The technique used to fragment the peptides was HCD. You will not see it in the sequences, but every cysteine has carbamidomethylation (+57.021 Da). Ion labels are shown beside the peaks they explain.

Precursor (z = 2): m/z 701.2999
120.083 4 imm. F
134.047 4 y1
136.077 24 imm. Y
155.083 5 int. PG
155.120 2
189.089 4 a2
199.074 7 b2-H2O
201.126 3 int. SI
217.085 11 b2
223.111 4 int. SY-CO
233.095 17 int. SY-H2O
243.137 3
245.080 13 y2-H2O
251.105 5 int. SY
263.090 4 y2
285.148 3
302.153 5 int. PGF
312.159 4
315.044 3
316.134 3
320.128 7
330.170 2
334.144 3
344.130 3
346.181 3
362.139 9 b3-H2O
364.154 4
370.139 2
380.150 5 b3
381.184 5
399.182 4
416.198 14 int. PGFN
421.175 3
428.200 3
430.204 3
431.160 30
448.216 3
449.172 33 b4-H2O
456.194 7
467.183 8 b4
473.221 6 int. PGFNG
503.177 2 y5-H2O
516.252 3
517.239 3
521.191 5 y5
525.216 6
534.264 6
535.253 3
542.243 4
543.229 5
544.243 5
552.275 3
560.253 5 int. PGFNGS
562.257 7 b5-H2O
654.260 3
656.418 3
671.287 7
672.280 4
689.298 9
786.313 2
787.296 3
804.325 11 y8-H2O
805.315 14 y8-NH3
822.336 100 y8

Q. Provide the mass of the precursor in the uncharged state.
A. With 1.00728 as the proton mass, (m/z − 1.00728) × 2 = 1400.585 Da.

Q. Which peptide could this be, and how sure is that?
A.
1. ESYSIPGFNGSED - 0.99

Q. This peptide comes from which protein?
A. Gamma-soluble NSF attachment protein (NAPG, Q99747), residues 219 to 231.

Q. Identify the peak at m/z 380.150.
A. The ion at m/z 380.150 is b3, corresponding to the first 3 residues (ESY), charge 1+.

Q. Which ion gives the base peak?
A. m/z 822.336 is identified as y8, representing the last 8 residues (PGFNGSED), charge 1+.